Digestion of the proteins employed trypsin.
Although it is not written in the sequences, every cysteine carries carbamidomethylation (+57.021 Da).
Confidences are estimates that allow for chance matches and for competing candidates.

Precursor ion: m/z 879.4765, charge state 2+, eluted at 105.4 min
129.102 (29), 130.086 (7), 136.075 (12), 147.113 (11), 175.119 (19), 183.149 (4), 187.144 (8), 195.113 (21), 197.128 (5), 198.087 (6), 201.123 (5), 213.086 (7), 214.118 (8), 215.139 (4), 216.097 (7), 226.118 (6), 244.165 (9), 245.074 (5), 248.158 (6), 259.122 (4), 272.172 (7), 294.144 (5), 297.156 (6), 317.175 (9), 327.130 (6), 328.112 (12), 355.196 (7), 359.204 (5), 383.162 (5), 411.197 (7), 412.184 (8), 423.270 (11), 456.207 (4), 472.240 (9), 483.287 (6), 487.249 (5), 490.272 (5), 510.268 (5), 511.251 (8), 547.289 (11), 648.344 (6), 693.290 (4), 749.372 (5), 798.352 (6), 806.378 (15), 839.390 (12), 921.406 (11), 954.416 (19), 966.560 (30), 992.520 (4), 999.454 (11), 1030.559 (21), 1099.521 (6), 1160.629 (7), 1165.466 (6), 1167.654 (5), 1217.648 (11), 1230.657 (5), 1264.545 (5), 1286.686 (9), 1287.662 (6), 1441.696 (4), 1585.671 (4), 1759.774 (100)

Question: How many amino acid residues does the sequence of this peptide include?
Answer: 17 amino acid residues.

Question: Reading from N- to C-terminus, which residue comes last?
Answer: K (lysine).

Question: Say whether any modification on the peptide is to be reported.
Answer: Yes. What should be reported: oxidation on M16.

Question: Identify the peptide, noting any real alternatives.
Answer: QSVNVSLPLATTGPVM(ox)K - 99%

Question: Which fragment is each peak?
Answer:
- y1-18, 129.102
- y1-17, 130.086
- y1, 147.113
- b2-18, 198.087
- b2, 216.097
- y2, 294.144
- b3-18, 297.156
- b4-18, 411.197
- b4-17, 412.184
- y4, 490.272
- b5-18, 510.268
- b5-17, 511.251
- y5, 547.289
- y6, 648.344
- y7, 749.372
- y10-64, 966.560
- y10, 1030.559
- y12, 1230.657

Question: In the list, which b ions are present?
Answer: b2.

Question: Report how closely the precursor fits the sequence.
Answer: theoretical_mz=879.4769; error=-0.5 ppm.

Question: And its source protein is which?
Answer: AP complex subunit beta (A0A3Q0KED0), residues 825 to 841.